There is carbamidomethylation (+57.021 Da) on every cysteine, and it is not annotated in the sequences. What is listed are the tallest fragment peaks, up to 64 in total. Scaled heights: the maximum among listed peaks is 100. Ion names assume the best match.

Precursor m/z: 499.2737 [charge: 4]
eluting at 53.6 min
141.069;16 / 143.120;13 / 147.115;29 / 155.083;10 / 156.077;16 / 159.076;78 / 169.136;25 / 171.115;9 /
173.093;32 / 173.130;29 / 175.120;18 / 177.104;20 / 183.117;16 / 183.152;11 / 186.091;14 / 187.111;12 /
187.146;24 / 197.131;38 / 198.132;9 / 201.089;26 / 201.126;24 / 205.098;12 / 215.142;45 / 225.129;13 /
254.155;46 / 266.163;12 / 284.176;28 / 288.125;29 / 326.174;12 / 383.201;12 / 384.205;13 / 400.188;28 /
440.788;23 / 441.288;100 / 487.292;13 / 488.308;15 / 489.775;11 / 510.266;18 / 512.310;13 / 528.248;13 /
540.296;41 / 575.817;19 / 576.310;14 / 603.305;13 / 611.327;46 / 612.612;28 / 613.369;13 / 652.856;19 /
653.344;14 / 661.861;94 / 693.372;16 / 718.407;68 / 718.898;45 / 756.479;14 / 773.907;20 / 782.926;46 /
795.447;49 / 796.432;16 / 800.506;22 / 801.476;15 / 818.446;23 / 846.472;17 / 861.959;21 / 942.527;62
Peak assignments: 147.115 = y1; 284.176 = y2; 795.447 = y9; 942.527 = y10; 540.296 = y11 2+; 575.817 = y12 2+; 611.327 = y13 2+; 661.861 = y14 2+; 718.407 = y15 2+; 782.926 = y16 2+; 818.446 = y17 2+; 861.959 = y18 2+; 159.076 = b2; 266.163 = y2-H2O; 652.856 = y14-H2O 2+; 653.344 = y14-NH3 2+; 773.907 = y16-H2O 2+; 141.069 = b2-H2O; 254.155 = b3-H2O; 143.120 = int(GL-CO); 155.083 = int(TA-H2O); 171.115 = int(GL); 173.093 = int(TA); 173.130 = int(LS-CO); 177.104 = int(FG-CO); 183.117 = int(LS-H2O); 187.146 = int(TL-CO); 197.131 = int(TL-H2O); 201.089 = int(AE); 201.126 = int(LS); 205.098 = int(FG); 215.142 = int(TL); 288.125 = int(SAE)
Interpretation: GTLSAELTAAHFGGGGGLLHK (0.99)
Elemental formula: C88H140N26O27
Matched intensity: 64%
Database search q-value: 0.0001
Protein: Nucleolar protein 14 (NOP14, P78316)
Protein's organism: Homo sapiens
Precursor neutral mass: 1993.066 Da
Order not fixed by the main ion series: G1-T2, G13-L19

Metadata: The sample was obtained from Homo sapiens. Sample details: strain: HK-2; material: cells. The sample was digested using trypsin. Which instrument and fragmentation? Q Exactive and HCD.